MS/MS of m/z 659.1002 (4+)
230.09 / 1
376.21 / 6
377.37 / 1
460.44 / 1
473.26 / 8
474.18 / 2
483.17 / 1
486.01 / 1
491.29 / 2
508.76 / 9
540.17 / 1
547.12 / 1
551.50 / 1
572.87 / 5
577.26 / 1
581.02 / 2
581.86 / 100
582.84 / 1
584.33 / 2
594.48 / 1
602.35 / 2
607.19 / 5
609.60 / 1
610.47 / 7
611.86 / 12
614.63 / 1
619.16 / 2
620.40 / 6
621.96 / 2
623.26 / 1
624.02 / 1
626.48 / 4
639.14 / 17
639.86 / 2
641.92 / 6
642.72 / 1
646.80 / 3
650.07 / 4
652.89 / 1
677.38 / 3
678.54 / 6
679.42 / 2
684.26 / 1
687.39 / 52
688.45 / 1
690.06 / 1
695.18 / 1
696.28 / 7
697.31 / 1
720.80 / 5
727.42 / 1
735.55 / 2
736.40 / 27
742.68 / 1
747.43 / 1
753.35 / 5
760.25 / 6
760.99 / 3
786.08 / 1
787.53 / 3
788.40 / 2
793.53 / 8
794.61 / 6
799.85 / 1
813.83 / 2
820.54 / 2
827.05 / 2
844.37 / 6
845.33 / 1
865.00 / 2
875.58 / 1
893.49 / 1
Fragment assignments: y1 at 376.21, y1 iso1 at 377.37, y2-H2O at 473.26, y2-H2O iso1 at 474.18, b5-H3PO4^2 at 508.76, y8^2 at 581.86, y9^2 at 639.14, y4 at 677.38, b8-H3PO4^2 at 687.39, b8^2 at 736.40, b3 at 787.53, b3 iso1 at 788.40
Rank 1: (tmt)-K(tmt)LSC(cam)S(ph)LEDLRSESVDK(tmt)
Match confidence: good, 95%
PTMs: a TMT 6/10/11-plex tag on the N-terminus, a TMT 6/10/11-plex tag on K1, carbamidomethylation on C4, phosphorylation on S5 and a TMT 6/10/11-plex tag on K16
Precursor error: -1.3 ppm
Matched intensity: 59%
From protein: Liprin-beta-2 (PPFIBP2, Q8ND30)
Location: 383-398
Order not shown by the fragments: K1-S3, C4-E7, L9-E12, S13-D15

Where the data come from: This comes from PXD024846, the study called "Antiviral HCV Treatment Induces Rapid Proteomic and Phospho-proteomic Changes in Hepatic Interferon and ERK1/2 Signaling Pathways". This one is from Homo sapiens. Conditions of this sample: material: liver biopsy; clinical group: chronic hepatitis C virus infection; treatment: before and after direct-acting antiviral therapy mixed in TMT plex. Instrument = Orbitrap Fusion. Fragments were measured at unit resolution, so match them within 0.5 m/z.